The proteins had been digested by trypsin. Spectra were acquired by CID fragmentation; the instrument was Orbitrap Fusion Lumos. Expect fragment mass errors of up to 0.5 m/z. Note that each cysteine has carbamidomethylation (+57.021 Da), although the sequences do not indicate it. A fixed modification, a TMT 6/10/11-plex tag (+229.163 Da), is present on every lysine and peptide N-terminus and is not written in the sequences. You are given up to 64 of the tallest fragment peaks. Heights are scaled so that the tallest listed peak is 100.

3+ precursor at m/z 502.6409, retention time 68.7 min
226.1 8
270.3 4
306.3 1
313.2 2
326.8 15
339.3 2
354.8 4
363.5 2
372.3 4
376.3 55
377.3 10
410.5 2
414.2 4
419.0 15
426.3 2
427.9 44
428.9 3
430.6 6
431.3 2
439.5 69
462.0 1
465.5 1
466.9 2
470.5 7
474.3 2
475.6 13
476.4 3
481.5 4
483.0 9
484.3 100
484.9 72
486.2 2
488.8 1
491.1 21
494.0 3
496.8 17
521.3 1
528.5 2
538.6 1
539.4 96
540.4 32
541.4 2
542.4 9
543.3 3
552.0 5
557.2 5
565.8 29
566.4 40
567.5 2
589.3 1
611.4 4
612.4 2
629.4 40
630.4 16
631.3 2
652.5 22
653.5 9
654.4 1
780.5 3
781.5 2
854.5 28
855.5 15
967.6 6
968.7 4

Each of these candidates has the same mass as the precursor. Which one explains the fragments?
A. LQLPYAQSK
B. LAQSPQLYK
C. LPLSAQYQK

(B)

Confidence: very strong
Peaks accounted for:
mz,ion
484.3,b7^2+
539.4,y2
439.5,y5^2+
376.3,y1
427.9,b6^2+
629.4,b4
540.4,y2 13C
565.8,b8^2+
854.5,b6
652.5,y3
496.8,precursor-18^3+
630.4,b4 13C
855.5,b6 13C
419.0,b6-18^2+
326.8,y3^2+
475.6,b7-18^2+
377.3,y1 13C
542.4,b3
653.5,y3 13C
483.0,y6^2+
967.6,b7
611.4,b4-18
354.8,b5-18^2+
270.3,y2^2+
968.7,b7 13C
543.3,b3 13C
780.5,y4
781.5,y4 13C